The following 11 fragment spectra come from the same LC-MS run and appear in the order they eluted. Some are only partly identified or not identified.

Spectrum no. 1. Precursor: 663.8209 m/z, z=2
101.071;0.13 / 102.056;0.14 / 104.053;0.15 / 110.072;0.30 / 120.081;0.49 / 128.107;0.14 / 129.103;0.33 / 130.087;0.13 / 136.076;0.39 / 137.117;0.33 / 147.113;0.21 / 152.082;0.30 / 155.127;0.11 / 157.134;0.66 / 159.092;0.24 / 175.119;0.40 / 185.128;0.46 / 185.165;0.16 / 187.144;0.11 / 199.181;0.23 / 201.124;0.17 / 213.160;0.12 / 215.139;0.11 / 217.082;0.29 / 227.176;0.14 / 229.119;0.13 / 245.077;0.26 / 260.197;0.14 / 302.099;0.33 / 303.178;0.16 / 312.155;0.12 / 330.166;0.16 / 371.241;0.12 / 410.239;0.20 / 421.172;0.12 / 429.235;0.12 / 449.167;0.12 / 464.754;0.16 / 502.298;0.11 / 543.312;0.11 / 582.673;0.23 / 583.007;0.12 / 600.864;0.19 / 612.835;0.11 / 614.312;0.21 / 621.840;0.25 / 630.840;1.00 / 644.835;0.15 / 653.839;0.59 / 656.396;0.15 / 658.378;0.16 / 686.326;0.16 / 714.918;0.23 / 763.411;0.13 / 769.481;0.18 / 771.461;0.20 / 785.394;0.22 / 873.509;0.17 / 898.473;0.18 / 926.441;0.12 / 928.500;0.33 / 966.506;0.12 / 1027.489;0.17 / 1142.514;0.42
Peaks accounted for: {"175.119": "y1", "502.298": "y4", "763.411": "y6", "926.441": "y7", "1027.489": "y8", "1142.514": "y9", "185.128": "b2", "157.134": "a2", "312.155": "int(LDT-H2O)", "330.166": "int(LDT)", "104.053": "imm. M", "120.081": "imm. F"}
Rank 1: ALDTM[+31.9898]NFDLVR (confidence 0.90)
Chemical formula: C56H91N15O20S
Calculated monoisotopic mass: 1325.6286 Da
Error: -1.0 ppm
Matched intensity: 24%
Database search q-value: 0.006
Species: Drosophila melanogaster

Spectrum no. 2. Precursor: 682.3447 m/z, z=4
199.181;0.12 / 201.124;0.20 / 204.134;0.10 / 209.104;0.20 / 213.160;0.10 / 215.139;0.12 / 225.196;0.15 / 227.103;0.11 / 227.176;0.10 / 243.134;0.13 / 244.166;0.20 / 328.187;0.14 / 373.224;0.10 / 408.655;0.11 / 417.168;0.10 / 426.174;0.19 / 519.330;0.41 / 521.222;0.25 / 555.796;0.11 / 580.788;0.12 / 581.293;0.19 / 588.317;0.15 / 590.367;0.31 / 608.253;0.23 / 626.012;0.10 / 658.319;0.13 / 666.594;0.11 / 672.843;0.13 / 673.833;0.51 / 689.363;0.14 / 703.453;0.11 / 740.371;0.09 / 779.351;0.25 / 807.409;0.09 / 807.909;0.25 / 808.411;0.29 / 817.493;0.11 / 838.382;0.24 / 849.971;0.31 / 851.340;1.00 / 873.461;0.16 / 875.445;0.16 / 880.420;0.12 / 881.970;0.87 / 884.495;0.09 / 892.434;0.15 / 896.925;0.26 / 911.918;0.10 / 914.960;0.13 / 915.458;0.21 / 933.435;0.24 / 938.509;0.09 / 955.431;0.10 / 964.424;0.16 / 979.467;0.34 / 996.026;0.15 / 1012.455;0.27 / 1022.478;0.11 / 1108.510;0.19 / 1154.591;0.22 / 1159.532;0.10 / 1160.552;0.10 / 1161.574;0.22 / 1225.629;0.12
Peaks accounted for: none
Rank 1: unassigned

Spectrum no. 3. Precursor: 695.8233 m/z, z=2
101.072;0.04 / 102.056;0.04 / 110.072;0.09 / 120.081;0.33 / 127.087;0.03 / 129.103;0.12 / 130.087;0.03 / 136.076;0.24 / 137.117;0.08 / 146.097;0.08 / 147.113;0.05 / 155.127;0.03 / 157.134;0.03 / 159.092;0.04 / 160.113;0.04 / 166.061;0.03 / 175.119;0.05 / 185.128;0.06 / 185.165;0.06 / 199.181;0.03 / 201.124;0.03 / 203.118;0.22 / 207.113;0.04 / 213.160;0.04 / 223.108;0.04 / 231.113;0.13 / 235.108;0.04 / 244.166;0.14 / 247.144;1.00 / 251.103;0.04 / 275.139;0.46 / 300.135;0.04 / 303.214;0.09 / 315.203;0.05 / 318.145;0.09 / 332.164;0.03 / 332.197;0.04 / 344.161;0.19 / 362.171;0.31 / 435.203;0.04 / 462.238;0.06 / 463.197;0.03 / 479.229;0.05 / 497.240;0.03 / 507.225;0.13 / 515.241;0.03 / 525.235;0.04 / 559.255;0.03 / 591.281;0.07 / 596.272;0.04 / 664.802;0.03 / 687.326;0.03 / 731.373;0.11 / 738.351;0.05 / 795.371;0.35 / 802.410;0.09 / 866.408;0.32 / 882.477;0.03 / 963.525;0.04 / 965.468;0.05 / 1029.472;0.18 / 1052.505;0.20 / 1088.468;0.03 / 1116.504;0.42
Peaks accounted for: {"147.113": "y1", "244.166": "y2", "315.203": "y3", "462.238": "y4", "591.281": "y5", "738.351": "y6", "795.371": "y7", "866.408": "y8", "1029.472": "y9", "515.241": "y9^2", "1116.504": "y10", "275.139": "b2", "362.171": "b3", "525.235": "b4", "596.272": "b5", "129.103": "y1-H2O", "130.087": "y1-NH3", "731.373": "y7-CH4SO", "802.410": "y8-CH4SO", "965.468": "y9-CH4SO", "1052.505": "y10-CH4SO", "344.161": "b3-H2O", "507.225": "b4-H2O", "247.144": "a2", "497.240": "a4", "207.113": "int(FS-CO)", "223.108": "int(SY-CO)", "235.108": "int(FS)", "251.103": "int(SY)", "102.056": "imm. E", "120.081": "imm. F", "136.076": "imm. Y"}
Rank 1: [+26.0157]-TFSYAGFEM[+15.9949]APK (confidence 0.70)

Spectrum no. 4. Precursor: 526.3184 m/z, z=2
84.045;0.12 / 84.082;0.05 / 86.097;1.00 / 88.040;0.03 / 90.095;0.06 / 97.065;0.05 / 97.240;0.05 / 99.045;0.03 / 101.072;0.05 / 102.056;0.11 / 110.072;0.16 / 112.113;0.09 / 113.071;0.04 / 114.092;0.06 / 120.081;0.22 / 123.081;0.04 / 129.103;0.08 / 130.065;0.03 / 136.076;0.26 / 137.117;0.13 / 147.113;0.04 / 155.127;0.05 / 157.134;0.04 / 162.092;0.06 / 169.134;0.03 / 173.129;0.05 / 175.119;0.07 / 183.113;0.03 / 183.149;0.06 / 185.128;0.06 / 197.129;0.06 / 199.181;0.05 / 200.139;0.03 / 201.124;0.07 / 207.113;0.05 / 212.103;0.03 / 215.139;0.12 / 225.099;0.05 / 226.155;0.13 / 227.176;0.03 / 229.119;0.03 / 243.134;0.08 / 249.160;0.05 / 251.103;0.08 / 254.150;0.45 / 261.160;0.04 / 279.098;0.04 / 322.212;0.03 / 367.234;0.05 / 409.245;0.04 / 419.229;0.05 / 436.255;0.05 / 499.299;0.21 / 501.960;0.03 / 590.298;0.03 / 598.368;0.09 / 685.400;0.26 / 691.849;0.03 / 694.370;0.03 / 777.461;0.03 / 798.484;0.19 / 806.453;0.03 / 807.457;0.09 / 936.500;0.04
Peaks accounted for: {"175.119": "y1", "499.299": "y4", "598.368": "y5", "685.400": "y6", "798.484": "y7", "254.150": "b2", "367.234": "b3", "436.255": "b4-H2O", "112.113": "a1", "226.155": "a2", "169.134": "int(VP-CO)", "173.129": "int(IS-CO)", "183.113": "int(IS-H2O)", "197.129": "int(VP)", "201.124": "int(IS)", "212.103": "int(PN)", "86.097": "imm. L/I"}
Rank 1: [+26.0157]-INISVPNLR (confidence 0.80)

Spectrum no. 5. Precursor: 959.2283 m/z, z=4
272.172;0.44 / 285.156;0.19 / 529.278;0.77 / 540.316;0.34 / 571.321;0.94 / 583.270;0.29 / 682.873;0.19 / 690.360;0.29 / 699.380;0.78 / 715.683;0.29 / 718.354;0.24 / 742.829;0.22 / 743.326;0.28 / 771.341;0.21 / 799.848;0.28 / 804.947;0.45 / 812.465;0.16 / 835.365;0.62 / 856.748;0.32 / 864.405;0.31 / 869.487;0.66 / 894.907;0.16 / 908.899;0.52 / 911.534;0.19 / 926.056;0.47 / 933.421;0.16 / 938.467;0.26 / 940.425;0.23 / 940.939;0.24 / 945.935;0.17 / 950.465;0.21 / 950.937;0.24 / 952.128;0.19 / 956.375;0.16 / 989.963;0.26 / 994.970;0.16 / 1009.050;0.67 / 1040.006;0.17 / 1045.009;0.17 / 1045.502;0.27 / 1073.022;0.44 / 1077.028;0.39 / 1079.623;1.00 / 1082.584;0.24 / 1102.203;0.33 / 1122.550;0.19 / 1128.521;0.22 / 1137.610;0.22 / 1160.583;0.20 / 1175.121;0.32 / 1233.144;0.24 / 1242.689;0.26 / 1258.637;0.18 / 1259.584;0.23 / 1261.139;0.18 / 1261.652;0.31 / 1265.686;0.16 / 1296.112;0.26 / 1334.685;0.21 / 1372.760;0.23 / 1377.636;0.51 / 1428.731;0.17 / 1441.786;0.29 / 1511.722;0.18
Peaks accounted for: {"571.321": "y6", "699.380": "y8", "812.465": "y9", "869.487": "y10", "1079.623": "y12", "540.316": "y12^2", "1242.689": "y13", "1441.786": "y15", "1009.050": "y20^2", "1082.584": "y21^2", "1175.121": "y24^2", "1261.139": "y26^2", "1334.685": "y27^2", "1102.203": "y33^3", "529.278": "b4", "583.270": "b10^2", "742.829": "b13^2", "771.341": "b14^2", "799.848": "b15^2", "835.365": "b16^2", "908.899": "b17^2", "1296.112": "b24^2", "864.405": "b24^3", "1377.636": "b25^2", "1045.502": "b29^3", "1137.610": "y23-H2O^2", "743.326": "b13^2 13C"}
Rank 1: KDWVPHTDADFGDGGAFPEIHVAQYPLGLGAPGNVGK selected as M+1 (confidence 0.90)
Chemical formula: C175H254N46O52
Calculated monoisotopic mass: 3831.8645 Da
Matched intensity: 55%
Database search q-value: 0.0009
Species: Drosophila melanogaster

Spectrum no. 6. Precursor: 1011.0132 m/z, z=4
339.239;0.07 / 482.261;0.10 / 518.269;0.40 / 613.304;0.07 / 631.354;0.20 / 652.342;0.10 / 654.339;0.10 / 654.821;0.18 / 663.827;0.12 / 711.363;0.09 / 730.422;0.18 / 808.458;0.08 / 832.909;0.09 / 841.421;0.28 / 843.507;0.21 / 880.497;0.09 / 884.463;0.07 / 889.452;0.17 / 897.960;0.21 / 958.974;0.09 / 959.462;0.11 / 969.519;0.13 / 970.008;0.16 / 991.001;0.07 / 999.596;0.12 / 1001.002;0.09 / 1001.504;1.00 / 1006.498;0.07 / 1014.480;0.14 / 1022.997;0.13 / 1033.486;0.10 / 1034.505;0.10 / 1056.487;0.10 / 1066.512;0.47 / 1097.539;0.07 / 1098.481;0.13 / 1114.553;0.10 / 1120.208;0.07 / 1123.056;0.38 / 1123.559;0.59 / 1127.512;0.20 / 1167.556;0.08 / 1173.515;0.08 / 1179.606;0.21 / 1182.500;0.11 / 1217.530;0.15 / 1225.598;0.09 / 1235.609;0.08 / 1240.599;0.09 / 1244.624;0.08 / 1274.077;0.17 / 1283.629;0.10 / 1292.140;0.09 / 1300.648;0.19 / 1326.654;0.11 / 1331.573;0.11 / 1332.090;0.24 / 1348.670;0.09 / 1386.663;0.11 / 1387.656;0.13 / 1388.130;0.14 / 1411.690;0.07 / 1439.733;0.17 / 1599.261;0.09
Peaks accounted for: {"518.269": "y5", "631.354": "y6", "730.422": "y7", "843.507": "y8", "999.596": "y10", "1022.997": "y19^2", "1066.512": "y20^2", "1123.056": "y21^2", "1179.606": "y22^2", "1300.648": "y24^2", "652.342": "b6", "1097.539": "b10", "1225.598": "b11", "613.304": "b11^2", "1326.654": "b12", "663.827": "b12^2", "1439.733": "b13", "841.421": "b15^2", "897.960": "b16^2", "991.001": "y19-CH4SO^2", "1014.480": "y19-NH3^2", "1114.553": "y21-NH3^2", "1292.140": "y24-NH3^2", "1348.670": "y25-NH3^2", "654.821": "b12-H2O^2", "711.363": "b13-H2O^2", "832.909": "b15-NH3^2", "889.452": "b16-NH3^2", "1123.559": "y21^2 13C"}
Rank 1: TNSVLHPYANQTINQLLSEM[+15.9949]DGFHQNAGVIVLGATNR selected as M+2 (confidence 0.90)
Chemical formula: C174H276N52O57S
Calculated monoisotopic mass: 4038.0018 Da
Matched intensity: 53%
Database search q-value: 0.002
Species: Drosophila melanogaster

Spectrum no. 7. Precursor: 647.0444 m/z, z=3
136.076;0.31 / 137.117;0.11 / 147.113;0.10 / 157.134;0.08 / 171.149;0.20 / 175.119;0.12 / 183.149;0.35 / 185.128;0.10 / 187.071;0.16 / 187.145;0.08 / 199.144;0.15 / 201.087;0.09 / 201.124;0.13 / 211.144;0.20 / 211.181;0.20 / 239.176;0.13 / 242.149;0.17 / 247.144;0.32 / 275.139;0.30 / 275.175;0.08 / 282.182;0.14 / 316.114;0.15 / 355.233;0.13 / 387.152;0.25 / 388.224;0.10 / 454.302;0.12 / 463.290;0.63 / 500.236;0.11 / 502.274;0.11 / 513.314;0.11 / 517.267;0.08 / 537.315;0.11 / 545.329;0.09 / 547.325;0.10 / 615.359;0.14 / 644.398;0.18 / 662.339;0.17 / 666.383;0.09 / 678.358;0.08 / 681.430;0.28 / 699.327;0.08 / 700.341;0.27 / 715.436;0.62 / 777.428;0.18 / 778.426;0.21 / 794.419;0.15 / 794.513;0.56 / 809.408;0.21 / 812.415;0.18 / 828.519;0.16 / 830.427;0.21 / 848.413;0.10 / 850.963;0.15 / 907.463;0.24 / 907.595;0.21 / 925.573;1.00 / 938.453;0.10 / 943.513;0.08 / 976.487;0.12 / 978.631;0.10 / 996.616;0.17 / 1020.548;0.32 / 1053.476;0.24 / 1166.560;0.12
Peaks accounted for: {"147.113": "y1", "545.329": "y5", "644.398": "y6", "715.436": "y7", "828.519": "y8", "925.573": "y9", "463.290": "y9^2", "996.616": "y10", "199.144": "b2", "830.427": "b8", "943.513": "b9", "699.327": "b7-H2O", "812.415": "b8-H2O", "171.149": "a2", "282.182": "int(LAP)"}
Rank 1: VVSQQ[+0.9840]SSLLAPIAVDAVLK (confidence 0.55) or VVSQ[+0.9840]QSSLLAPIAVDAVLK (confidence 0.40)
Species: Drosophila melanogaster

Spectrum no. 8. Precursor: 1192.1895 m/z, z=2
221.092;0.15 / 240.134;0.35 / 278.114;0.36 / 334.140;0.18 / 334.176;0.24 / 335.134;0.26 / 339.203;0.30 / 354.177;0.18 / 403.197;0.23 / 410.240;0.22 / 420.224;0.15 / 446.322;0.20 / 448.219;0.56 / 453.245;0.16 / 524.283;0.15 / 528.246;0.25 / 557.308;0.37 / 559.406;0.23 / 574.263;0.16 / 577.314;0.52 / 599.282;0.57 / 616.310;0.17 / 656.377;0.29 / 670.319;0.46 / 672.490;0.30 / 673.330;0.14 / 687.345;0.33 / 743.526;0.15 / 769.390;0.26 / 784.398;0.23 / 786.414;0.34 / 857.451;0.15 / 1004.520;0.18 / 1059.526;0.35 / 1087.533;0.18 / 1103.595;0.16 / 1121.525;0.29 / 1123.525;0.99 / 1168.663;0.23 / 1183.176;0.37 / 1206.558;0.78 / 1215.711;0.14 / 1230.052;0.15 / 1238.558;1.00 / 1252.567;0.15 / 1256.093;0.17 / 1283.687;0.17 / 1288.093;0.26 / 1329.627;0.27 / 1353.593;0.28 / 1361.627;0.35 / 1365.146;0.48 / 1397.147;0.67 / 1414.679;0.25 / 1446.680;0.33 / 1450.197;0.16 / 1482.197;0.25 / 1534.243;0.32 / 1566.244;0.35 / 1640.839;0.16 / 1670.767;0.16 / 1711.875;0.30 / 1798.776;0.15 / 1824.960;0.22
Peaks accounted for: {"1168.663": "y11", "1283.687": "y12", "1640.839": "y15", "1711.875": "y16", "1824.960": "y17", "446.322": "b4", "559.406": "b5", "672.490": "b6", "743.526": "b7", "1215.711": "b11", "1183.176": "precursor-H2O^2"}
Rank 1: K[+8.0142]PLVIIAEDIDGEALSTLVVNR[+10.0083] (confidence 0.70)

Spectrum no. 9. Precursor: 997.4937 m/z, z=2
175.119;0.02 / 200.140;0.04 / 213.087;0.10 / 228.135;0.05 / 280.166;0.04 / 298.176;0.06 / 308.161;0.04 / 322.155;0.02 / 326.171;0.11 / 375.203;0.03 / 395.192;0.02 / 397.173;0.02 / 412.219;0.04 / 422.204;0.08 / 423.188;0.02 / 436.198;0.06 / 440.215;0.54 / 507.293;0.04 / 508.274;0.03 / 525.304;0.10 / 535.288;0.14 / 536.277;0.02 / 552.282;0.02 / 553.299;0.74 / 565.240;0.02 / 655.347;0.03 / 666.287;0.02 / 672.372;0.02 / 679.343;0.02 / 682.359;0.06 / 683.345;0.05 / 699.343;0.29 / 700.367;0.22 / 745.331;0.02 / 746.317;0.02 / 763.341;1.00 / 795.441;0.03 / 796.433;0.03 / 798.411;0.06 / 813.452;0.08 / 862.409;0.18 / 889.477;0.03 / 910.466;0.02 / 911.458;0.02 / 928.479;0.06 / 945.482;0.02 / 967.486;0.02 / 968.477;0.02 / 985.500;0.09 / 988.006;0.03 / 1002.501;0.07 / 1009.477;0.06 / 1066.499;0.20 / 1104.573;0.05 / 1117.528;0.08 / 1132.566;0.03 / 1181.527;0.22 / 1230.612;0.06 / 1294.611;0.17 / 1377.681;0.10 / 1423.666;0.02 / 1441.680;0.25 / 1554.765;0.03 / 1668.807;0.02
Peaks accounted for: {"175.119": "y1", "322.155": "y2", "436.198": "y3", "565.240": "y4", "666.287": "y5", "763.341": "y6", "862.409": "y7", "1009.477": "y8", "1066.499": "y9", "1181.527": "y10", "1294.611": "y11", "1441.680": "y12", "1554.765": "y13", "1668.807": "y14", "213.087": "b2", "326.171": "b3", "440.215": "b4", "553.299": "b5", "700.367": "b6", "813.452": "b7", "928.479": "b8", "985.500": "b9", "1132.566": "b10", "699.343": "y6-CH4SO", "745.331": "y6-H2O", "746.317": "y6-NH3", "798.411": "y7-CH4SO", "945.482": "y8-CH4SO", "1002.501": "y9-CH4SO", "1117.528": "y10-CH4SO", "1230.612": "y11-CH4SO", "1377.681": "y12-CH4SO", "1423.666": "y12-H2O", "308.161": "b3-H2O", "422.204": "b4-H2O", "423.188": "b4-NH3", "535.288": "b5-H2O", "536.277": "b5-NH3", "682.359": "b6-H2O", "683.345": "b6-NH3", "795.441": "b7-H2O", "910.466": "b8-H2O", "911.458": "b8-NH3", "967.486": "b9-H2O", "968.477": "b9-NH3", "298.176": "a3", "412.219": "a4", "525.304": "a5", "672.372": "a6", "1104.573": "a10", "200.140": "int(IN-CO)", "228.135": "int(IN)", "375.203": "int(NIF)"}
Rank 1: [+26.0157]-EGINIFLDGFVPTENM[+15.9949]R (confidence 0.80)

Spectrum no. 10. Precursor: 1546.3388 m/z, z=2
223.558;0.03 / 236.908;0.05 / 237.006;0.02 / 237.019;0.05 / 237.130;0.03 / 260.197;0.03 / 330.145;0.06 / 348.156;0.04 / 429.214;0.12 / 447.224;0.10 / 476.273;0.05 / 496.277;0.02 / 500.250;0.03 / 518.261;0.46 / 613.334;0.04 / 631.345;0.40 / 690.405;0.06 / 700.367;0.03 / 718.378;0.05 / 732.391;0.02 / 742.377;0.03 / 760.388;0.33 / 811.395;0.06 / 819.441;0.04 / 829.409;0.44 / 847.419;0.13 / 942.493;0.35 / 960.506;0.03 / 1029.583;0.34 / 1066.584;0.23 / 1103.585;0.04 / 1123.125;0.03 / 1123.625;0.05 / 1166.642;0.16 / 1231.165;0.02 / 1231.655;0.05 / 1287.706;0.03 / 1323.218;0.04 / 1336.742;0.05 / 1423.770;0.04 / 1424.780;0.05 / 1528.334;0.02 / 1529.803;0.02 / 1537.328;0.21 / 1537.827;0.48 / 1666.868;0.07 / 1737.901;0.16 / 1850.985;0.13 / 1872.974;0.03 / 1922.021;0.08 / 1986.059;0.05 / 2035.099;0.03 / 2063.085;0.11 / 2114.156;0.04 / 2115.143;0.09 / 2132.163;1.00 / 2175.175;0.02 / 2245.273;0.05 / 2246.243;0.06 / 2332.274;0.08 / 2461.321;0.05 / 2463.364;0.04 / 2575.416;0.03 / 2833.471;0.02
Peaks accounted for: {"260.197": "y2", "476.273": "y4", "690.405": "y6", "819.441": "y7", "1029.583": "y9", "1166.642": "y10", "1336.742": "y12", "1423.770": "y13", "1537.827": "y14", "1666.868": "y15", "1737.901": "y16", "1850.985": "y17", "1922.021": "y18", "2035.099": "y19", "2132.163": "y20", "1066.584": "y20^2", "1123.125": "y21^2", "2332.274": "y22", "2461.321": "y23", "1231.165": "y23^2", "1287.706": "y24^2", "1323.218": "y25^2", "348.156": "b3", "447.224": "b4", "518.261": "b5", "631.345": "b6", "760.388": "b7", "847.419": "b8", "960.506": "b9", "2063.085": "b20", "2114.156": "y20-H2O", "2115.143": "y20-NH3", "330.145": "b3-H2O", "429.214": "b4-H2O", "500.250": "b5-H2O", "613.334": "b6-H2O", "742.377": "b7-H2O", "829.409": "b8-H2O", "942.493": "b9-H2O", "732.391": "a7", "1537.328": "precursor-H2O^2", "1123.625": "y21^2 13C", "1424.780": "y13 13C"}
Rank 1: [+42.0106]-AFSVALESIPLALAENSGLHPIETLSELK (confidence 0.90)
Chemical formula: C140H227N33O45
Calculated monoisotopic mass: 3090.6489 Da
Error: +4.6 ppm
Matched intensity: 89%
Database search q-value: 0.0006

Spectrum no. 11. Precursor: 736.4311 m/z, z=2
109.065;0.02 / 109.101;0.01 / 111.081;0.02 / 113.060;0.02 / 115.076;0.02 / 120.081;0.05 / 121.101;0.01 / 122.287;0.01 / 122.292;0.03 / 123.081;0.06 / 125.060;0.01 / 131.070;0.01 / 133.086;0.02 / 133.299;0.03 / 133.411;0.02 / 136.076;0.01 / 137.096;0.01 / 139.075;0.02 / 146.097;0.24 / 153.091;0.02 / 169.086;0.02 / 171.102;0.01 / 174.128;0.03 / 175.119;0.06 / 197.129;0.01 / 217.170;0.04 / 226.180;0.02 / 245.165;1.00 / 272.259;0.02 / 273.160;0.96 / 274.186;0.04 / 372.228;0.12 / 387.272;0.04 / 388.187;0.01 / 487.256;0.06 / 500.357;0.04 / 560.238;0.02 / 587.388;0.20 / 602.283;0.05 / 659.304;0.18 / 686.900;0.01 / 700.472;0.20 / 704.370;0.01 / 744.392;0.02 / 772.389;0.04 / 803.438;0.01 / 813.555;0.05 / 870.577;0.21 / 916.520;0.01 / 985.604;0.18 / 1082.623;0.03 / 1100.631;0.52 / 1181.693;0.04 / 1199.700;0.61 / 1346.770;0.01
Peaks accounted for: {"175.119": "y1", "274.186": "y2", "387.272": "y3", "500.357": "y4", "587.388": "y5", "700.472": "y6", "813.555": "y7", "870.577": "y8", "985.604": "y9", "1100.631": "y10", "1199.700": "y11", "1346.770": "y12", "273.160": "b2", "372.228": "b3", "487.256": "b4", "602.283": "b5", "659.304": "b6", "772.389": "b7", "1082.623": "y10-H2O", "1181.693": "y11-H2O", "245.165": "a2", "744.392": "a7", "120.081": "imm. F"}
Rank 1: [+26.0157]-VFVDDGLISLIVR (confidence 0.85)
Calculated monoisotopic mass: 1470.8446 Da
Error: +2.1 ppm
Matched intensity: 85%
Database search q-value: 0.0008
Species: Drosophila melanogaster

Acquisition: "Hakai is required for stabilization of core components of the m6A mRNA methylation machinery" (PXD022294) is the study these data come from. The origin of the sample is Drosophila melanogaster. Sample conditions: strain: S2R+; material: cells; silac mix: Hakai knockdown (heavy) vs lacZ control knockdown (light), forward. Digested with trypsin. Fragment spectra were generated by HCD and measured on Q Exactive Plus.